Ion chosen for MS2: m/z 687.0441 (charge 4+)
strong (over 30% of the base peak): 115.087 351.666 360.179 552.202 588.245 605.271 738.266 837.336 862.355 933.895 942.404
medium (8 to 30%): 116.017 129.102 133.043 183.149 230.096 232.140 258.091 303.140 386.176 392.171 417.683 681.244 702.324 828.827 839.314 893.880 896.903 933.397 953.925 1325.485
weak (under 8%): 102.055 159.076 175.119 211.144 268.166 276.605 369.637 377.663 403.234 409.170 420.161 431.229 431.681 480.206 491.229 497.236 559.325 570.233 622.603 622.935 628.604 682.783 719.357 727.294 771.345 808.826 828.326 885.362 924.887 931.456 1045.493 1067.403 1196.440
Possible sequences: {"KTTC[Carbamidomethyl]NPC[Carbamidomethyl]PLGYKEENNTGEC[Carbamidomethyl]C[Carbamidomethyl]GR": 0.99}
Modifications: carbamidomethylation on C4, carbamidomethylation on C7, carbamidomethylation on C20 and carbamidomethylation on C21; Elemental formula: C108H173N35O41S4; Precursor mass error: +2.3 ppm; Explained intensity: 77%; Source protein: von Willebrand factor (VWF, P04275); Taxon: Homo sapiens; Stretches of unproven order: K1-C4
Assigned peaks: 102.055: immonium E; 133.043: immonium C(cam); 159.076: internal TG; 175.119: y1; 183.149: internal PL-CO; 211.144: internal PL; 230.096: internal PC[Carbamidomethyl]-CO; 232.140: y2; 258.091: internal PC[Carbamidomethyl]; 268.166: internal PLG; 276.605: y4++; 303.140: b5++; 351.666: b6++; 369.637: y6++; 392.171: y3; 420.161: y7++; 431.229: internal PLGY; 431.681: b7++; 480.206: b8++; 491.229: b4; 552.202: y4; 559.325: internal PLGYK; 588.245: b5-NH3; 605.271: b5; 628.604: y16+++; 681.244: y5; 682.783: p-NH3++++; 702.324: b6; 727.294: y12++; 738.266: y6; 808.826: y13++; 828.326: y14-H2O++; 828.827: y14-NH3++; 837.336: y14++; 839.314: y7; 862.355: b7; 885.362: y15-NH3++; 893.880: y15++; 896.903: b15++; 933.397: y16-H2O++; 933.895: y16-NH3++; 942.404: y16++; 953.925: b16++; 1067.403: y9; 1196.440: y10; 1325.485: y11

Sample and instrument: Source species: Homo sapiens. Recorded for this sample: strain: HUVEC; material: endothelial cell lysate immunoprecipitate; treatment: VEGF; time: 60 min; method: nanoLC-MS/MS Q Exactive, label-free DDA. Peptides were produced with trypsin as the protease. Dissociation method: HCD.